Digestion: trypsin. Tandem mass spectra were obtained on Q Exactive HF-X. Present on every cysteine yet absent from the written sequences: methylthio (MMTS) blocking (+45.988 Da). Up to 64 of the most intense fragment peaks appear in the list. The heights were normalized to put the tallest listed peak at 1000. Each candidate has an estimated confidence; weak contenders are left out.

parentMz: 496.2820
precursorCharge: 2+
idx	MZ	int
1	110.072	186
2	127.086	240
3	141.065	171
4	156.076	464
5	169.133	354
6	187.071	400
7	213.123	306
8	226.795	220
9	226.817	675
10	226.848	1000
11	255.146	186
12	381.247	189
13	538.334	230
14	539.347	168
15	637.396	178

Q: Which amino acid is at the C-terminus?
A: It is histidine (H).

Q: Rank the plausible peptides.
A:
  ADAPVALVVH, probability 99%

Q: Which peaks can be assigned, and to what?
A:
- 156.076: y1+
- 255.146: y2+
- 538.334: y5+
- 637.396: y6+
- 187.071: b2+
- 381.247: internal-PVAL
- 110.072: imm. H